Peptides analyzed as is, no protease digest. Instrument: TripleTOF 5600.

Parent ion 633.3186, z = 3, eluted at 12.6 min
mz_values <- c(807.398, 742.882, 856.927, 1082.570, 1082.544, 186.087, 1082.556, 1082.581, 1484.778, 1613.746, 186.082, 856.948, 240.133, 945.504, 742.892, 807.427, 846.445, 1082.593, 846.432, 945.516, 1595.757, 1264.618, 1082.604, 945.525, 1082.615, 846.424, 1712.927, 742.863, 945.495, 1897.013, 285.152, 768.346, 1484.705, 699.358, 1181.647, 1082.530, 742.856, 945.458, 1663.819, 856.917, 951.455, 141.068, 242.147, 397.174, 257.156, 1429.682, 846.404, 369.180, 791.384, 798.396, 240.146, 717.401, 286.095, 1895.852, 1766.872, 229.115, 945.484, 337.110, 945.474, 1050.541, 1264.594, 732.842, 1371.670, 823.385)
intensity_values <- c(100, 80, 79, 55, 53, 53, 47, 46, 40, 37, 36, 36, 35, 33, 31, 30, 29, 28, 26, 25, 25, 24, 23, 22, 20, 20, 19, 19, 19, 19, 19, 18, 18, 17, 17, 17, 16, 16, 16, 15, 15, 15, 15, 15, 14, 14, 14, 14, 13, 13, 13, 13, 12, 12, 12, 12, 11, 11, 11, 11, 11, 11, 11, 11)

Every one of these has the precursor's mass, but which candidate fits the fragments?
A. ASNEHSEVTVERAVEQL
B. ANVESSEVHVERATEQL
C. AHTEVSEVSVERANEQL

B fits best. b and y ions matched: 1 for A, 14 for B and 1 for C.

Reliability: firm
Fragment matches:
b2+	186.09
y2-H2O+	242.15
a3+	257.16
b3+	285.15
b4-NH3+	397.17
y12++	699.36
y6+	717.40
y13++	742.86
y14-H2O++	798.40
y14++	807.40
y7+	846.43
y15++	856.93
y8+	945.50
y9+	1082.56
y10+	1181.65
y13+	1484.71
y14-H2O+	1595.76
y14+	1613.75
b16+	1766.87